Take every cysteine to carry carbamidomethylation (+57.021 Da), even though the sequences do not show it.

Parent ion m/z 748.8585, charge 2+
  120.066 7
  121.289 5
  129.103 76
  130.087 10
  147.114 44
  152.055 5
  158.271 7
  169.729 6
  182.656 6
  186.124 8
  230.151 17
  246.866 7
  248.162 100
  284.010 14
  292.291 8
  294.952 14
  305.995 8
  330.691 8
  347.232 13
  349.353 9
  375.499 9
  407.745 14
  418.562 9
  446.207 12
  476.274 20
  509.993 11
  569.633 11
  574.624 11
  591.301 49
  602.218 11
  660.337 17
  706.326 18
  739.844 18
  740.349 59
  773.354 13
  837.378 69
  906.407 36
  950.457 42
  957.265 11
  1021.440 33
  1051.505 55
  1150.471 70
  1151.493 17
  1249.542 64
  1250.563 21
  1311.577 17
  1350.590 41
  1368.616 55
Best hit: KGMETIMDDEVTK, 99%
Mods: none
Monoisotopic mass: 1495.6898 Da
Precursor mass error: +8.4 ppm
Explained intensity: 80%
Species: Homo sapiens
Precursor neutral mass: 1495.702 Da
Order not fixed by the main ion series: M3-E4
Interpreted peaks: 129.10 y1-H2O; 130.09 y1-NH3; 147.11 y1; 186.12 b2; 230.15 y2-H2O; 248.16 y2; 347.23 y3; 446.21 b4; 476.27 y4; 591.30 y5; 660.34 b6; 706.33 y6; 739.84 p-H2O²⁺; 740.35 p-NH3²⁺; 837.38 y7; 906.41 b8; 950.46 y8; 1021.44 b9; 1051.51 y9; 1150.47 b10; 1249.54 b11; 1311.58 y11; 1350.59 b12; 1368.62 y12

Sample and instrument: Taxonomy: Homo sapiens. The digesting enzyme was trypsin. Spectra were acquired by HCD fragmentation.